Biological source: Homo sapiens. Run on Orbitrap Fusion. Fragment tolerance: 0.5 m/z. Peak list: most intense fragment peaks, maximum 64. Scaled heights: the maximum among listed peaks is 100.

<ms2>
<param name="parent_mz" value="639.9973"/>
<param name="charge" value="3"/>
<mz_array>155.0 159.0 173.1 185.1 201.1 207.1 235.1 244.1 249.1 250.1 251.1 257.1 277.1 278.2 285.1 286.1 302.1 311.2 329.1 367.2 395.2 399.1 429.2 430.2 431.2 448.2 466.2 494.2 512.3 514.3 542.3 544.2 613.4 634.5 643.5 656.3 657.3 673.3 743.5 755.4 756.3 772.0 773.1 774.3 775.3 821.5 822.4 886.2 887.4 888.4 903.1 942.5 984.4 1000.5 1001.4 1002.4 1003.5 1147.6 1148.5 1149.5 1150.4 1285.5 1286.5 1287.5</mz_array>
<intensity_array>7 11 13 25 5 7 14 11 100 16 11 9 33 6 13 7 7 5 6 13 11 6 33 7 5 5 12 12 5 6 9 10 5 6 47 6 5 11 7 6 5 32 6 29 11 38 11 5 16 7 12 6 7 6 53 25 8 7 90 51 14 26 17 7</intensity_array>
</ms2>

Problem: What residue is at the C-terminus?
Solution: R = arginine.

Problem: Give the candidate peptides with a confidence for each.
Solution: {"LYVGSLHFNITEDMLR[+10.0083]": 0.99}

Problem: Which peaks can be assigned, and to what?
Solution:
mz,ion
249.1,a2
1148.5,y9
1001.4,y8
1149.5,y9 isotope
643.5,y10++
821.5,y14++
277.1,b2
429.2,y3
772.0,y13++
774.3,y6
1285.5,y10
185.1,y1
1002.4,y8 isotope
1286.5,y10 isotope
887.4,y7
903.1,y15++
775.3,y6 isotope
673.3,y5
544.2,y4
984.4,y8-NH3
888.4,y7 isotope
743.5,y12++
430.2,y3 isotope
656.3,y5-NH3

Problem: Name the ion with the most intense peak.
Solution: The annotation at m/z 249.1 is a2, which stands for the first 2 residues (LY), charge 1+, minus CO.